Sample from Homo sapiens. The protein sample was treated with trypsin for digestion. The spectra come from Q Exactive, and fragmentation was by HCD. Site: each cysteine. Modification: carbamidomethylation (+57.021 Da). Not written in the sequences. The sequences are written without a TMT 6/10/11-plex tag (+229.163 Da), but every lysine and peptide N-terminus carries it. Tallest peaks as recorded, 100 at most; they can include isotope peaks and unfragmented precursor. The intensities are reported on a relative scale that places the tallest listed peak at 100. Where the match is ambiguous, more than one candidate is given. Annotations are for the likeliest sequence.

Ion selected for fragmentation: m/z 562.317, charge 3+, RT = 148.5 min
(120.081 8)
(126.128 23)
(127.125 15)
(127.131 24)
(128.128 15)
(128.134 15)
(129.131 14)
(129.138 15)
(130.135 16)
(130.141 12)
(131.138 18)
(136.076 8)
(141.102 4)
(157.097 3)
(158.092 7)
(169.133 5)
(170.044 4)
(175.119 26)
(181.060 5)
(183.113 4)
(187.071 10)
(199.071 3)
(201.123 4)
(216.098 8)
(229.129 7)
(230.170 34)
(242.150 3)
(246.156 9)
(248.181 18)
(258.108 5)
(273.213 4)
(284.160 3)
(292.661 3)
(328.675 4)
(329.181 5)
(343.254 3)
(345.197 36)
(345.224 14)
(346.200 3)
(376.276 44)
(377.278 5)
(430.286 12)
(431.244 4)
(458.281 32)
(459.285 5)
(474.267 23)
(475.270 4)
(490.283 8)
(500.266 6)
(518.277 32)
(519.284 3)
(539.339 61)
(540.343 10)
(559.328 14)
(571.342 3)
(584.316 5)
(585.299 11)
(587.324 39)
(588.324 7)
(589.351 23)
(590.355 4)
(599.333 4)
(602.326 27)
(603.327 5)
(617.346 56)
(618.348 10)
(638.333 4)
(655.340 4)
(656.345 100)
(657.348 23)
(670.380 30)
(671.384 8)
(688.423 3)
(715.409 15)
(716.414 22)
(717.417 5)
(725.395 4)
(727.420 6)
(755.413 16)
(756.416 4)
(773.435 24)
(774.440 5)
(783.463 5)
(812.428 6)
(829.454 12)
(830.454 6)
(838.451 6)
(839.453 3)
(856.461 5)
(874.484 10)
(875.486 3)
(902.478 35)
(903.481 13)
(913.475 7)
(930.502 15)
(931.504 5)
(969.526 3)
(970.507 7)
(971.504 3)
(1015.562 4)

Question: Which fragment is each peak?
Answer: 376.28 is y1 +K, 539.34 is y2 +Y, 670.38 is y3 +M, 783.46 is y4 +L, 969.53 is y6 +GE, 431.24 is b3 +GSG, 518.28 is b4 +S, 617.35 is b5 +V, 716.41 is b6 +V, 773.44 is b7 +G, 902.48 is b8 +E, 1015.56 is b9 +L, 500.27 is b4-H2O, 599.33 is b5-H2O, 490.28 is a4, 589.35 is a5, 688.42 is a6, 874.48 is a8, 136.08 is imm(Y), 230.17 is cleaved tag, 126.13 is reporter ion, 127.13 is reporter ion, 127.13 is reporter ion, 128.13 is reporter ion, 128.13 is reporter ion, 129.13 is reporter ion, 129.14 is reporter ion, 130.14 is reporter ion, 130.14 is reporter ion, 131.14 is reporter ion, 377.28 is y1 M+1, 519.28 is b4 M+1, 540.34 is y2 M+1, 590.36 is a5 M+1, 618.35 is b5 M+1, 671.38 is y3 M+1, 717.42 is b6 M+1, 774.44 is b7 M+1, 875.49 is a8 M+1, 903.48 is b8 M+1

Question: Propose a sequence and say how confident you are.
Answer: GSGSVVGELMYK
Match confidence: 99%

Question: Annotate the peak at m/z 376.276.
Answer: For m/z 376.276, the assignment is y1: the last residue (K), charge 1+.

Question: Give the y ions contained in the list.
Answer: y1, y2, y3, y4 and y6.